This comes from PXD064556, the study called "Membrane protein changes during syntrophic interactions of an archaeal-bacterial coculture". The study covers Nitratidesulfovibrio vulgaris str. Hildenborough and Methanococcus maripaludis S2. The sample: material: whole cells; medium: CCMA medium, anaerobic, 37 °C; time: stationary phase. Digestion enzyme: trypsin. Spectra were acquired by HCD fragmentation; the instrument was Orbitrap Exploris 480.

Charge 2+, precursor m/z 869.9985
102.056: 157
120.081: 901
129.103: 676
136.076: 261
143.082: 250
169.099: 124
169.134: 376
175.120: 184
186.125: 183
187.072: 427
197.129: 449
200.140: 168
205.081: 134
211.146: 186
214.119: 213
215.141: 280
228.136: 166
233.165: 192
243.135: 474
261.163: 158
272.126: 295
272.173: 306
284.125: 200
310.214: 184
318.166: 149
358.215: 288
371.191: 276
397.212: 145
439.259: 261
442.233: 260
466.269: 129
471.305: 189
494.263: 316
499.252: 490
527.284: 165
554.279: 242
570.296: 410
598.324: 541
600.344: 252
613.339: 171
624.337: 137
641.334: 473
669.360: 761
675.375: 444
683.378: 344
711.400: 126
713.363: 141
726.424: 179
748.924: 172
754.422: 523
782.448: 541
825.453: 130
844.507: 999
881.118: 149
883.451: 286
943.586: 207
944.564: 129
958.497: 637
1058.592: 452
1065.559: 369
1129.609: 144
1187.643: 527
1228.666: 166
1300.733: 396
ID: ELPVIEDVPALVAFAR
Match probability: 90%
Formula: C81H131N19O23
Matched intensity: 26%
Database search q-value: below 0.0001
Precursor neutral mass: 1737.982 Da
What each peak is: 102.06 -> a_1, 120.08 -> F immonium, 175.12 -> y_1, 215.14 -> a_2, 243.14 -> b_2, 310.21 -> internal LPV, 439.26 -> b_4, 748.92 -> y_14(2+), 844.51 -> y_8, 943.59 -> y_9, 1058.59 -> y_10, 1187.64 -> y_11, 1300.73 -> y_12